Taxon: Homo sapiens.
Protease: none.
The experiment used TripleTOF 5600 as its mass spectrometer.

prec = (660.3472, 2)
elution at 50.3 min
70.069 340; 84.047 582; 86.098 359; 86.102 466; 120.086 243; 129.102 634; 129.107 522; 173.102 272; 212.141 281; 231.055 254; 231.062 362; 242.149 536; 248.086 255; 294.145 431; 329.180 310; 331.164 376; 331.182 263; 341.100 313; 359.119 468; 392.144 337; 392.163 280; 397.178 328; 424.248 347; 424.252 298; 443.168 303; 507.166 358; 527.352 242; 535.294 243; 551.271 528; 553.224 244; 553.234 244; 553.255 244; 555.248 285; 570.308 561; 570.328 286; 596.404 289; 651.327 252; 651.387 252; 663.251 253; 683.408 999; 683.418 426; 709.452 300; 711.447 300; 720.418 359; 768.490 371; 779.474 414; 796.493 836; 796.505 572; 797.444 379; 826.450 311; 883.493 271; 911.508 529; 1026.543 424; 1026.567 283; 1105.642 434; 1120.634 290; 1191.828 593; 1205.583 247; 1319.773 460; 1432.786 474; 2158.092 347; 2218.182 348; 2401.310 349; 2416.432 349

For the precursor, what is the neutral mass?
Mass (neutral) 1318.680 Da, computed as (m/z − 1.00728) × 2.

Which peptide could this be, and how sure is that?
AEKLQLIDDQF (99%)

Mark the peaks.
86.10 L/I immonium, 294.15 y2, 329.18 b3, 359.12 internal DDQ, 392.14 y3-NH3, 424.25 b4-H2O, 507.17 y4-NH3, 570.33 b5, 683.41 b6, 779.47 b7-NH3, 796.49 b7, 911.51 b8, 1026.54 b9